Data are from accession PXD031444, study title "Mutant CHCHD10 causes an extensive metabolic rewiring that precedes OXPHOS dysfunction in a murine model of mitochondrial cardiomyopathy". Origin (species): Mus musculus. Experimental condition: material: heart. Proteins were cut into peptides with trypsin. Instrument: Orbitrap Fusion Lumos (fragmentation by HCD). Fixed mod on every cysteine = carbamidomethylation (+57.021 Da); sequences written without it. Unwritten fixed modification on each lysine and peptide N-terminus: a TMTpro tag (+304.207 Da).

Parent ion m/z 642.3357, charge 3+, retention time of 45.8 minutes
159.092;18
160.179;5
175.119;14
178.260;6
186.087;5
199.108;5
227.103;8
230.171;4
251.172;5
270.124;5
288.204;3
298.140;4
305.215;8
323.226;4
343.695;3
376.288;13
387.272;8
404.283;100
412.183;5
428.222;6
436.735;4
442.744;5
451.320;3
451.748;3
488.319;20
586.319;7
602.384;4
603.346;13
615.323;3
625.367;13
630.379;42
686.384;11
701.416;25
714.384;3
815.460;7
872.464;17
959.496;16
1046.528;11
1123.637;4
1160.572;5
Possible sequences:
1. VPEANSSWM[+15.9949]DTVIR | good
Modifications: oxidation on M9; Elemental formula: C77[13C]7H134N20[15N]2O27S; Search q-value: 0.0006; Protein's organism: Mus musculus; Measured neutral mass: 1923.985 Da
Marked peaks: 159.09 Imm-W, 175.12 y1, 186.09 int. AN, 199.11 int. PE-CO, 227.10 int. PE, 288.20 y2, 298.14 int. PEA, 305.22 cleaved tag, 376.29 a1, 387.27 y3, 404.28 b1, 412.18 int. PEAN, 488.32 y4, 586.32 y5-NH3, 602.38 a3, 603.35 y5, 630.38 b3, 686.38 y6-CH4SO, 701.42 b4, 815.46 b5, 872.46 y7-CH4SO, 959.50 y8-CH4SO, 1046.53 y9-CH4SO, 1160.57 y10-CH4SO